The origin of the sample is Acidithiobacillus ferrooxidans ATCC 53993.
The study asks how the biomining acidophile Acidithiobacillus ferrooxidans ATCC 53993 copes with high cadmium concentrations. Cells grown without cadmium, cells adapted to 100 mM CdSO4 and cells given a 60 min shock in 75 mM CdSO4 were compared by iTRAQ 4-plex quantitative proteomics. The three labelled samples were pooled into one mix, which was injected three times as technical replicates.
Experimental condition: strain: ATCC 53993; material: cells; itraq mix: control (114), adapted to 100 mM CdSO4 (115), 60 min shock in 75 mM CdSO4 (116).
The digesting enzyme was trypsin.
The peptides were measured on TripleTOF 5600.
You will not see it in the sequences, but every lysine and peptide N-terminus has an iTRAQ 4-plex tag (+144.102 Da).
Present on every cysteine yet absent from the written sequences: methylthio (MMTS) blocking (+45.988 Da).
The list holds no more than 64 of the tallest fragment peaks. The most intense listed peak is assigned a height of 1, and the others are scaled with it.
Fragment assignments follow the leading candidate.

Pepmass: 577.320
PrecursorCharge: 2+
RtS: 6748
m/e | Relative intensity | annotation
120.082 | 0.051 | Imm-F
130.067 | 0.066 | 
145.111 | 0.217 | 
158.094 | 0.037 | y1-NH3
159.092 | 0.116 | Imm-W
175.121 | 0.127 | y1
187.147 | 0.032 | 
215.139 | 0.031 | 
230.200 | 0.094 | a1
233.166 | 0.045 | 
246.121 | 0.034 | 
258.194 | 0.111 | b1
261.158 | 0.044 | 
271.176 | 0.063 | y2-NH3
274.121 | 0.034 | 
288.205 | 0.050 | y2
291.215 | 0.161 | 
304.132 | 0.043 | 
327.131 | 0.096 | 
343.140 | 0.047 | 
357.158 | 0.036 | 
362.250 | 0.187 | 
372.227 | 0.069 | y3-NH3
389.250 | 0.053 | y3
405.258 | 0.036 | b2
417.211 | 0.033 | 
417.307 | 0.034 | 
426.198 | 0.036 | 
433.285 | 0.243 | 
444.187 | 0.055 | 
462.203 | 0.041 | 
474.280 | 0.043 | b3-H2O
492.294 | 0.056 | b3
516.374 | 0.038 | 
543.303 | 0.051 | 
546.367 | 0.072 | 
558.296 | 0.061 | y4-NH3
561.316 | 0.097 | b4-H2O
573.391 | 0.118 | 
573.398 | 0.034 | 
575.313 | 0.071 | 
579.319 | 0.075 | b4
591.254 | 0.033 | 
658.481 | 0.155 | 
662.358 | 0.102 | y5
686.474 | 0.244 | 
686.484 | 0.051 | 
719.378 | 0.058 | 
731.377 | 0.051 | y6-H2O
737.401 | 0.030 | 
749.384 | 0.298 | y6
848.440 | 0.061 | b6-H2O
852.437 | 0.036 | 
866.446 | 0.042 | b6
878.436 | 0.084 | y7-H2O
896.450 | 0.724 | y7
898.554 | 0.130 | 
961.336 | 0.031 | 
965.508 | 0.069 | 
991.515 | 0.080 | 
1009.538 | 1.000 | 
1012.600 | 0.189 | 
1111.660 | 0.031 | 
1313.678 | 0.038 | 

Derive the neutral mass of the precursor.
The value is 1152.625 Da, the product of (m/z − 1.00728) and 2.

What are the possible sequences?
LFSSWTLR, probability 99%